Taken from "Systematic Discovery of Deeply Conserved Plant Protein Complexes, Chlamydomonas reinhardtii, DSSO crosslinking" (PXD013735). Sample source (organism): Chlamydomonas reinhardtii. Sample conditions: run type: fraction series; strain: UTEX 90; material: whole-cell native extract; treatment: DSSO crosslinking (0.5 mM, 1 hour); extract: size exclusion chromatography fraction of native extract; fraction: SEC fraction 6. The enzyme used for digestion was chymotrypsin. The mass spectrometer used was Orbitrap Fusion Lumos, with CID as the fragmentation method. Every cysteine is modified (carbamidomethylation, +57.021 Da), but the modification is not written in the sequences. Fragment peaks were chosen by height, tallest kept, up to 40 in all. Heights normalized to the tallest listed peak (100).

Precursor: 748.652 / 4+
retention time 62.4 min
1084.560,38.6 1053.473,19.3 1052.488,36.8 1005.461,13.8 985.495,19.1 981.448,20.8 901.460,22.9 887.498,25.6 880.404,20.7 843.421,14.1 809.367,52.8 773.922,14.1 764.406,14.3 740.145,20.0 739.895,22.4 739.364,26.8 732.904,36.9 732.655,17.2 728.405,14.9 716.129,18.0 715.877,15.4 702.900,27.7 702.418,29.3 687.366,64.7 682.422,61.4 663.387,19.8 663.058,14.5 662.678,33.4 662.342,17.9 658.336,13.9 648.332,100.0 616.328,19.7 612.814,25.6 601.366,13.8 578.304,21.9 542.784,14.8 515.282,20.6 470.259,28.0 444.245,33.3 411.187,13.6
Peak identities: y5 (601.366) | y6 (702.418) | y8 (887.498) | y8++ (444.245) | y19+++ (663.058) | b10 (1005.461) | b15-H2O++ (764.406) | prec-CH4SO++++ (732.655) | y19+++ isotope (663.387) | prec-CH4SO++++ isotope (732.904)
Putative peptide: SGGENAVKFDTIVKVKGGGLM(+15.99)GQTEAIRL - 60%
Precursor neutral mass: 2990.579 Da